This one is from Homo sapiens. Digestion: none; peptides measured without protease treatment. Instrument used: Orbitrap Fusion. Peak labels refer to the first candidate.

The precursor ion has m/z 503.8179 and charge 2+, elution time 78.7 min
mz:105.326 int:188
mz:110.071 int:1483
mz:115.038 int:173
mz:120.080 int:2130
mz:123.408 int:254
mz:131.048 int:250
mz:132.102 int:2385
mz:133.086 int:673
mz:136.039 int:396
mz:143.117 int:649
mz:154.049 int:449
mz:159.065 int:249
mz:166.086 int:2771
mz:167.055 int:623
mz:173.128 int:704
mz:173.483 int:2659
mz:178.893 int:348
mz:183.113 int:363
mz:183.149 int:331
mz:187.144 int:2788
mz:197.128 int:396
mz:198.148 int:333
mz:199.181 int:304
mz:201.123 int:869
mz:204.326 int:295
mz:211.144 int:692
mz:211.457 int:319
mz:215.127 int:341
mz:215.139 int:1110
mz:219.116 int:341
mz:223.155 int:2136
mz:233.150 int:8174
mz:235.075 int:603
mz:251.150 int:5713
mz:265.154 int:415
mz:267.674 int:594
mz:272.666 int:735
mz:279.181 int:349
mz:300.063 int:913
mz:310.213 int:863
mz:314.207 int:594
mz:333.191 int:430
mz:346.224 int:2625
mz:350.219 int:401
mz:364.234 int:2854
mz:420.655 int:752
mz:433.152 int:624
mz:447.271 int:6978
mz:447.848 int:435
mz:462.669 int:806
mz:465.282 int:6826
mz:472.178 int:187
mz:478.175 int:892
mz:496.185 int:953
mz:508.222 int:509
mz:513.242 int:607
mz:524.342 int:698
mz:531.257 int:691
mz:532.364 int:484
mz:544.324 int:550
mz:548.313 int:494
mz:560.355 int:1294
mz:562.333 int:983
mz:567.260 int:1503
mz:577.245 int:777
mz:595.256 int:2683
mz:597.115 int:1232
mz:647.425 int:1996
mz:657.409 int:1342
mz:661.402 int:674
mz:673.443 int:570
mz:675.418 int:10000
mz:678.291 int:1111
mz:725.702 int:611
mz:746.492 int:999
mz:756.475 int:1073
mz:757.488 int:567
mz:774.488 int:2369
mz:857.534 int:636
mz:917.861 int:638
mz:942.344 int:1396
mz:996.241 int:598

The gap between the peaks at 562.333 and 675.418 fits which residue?
A gap of 113.085 fits leucine or isoleucine (L/I), residue mass 113.084.

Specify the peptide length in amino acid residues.
It contains 9 residues.

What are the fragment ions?
132.102	y1
233.150	y2
251.150	b2
364.234	b3
465.282	b4
562.333	b5
675.418	b6
774.488	b7
215.139	y2-H2O
314.207	y3-H2O
524.342	y5-H2O
346.224	b3-H2O
447.271	b4-H2O
544.324	b5-H2O
272.666	b5-H2O(2+)
657.409	b6-H2O
223.155	a2
647.425	a6
746.492	a7
173.128	internal VT-CO
183.113	internal VT-H2O
183.149	internal PL-CO
201.123	internal VT
211.144	internal PL
310.213	internal PLV
110.071	imm. H

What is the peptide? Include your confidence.
HLITPLVTI - 0.99

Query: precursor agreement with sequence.
Compared with the calculated m/z (503.8184), the error amounts to -1.0 ppm.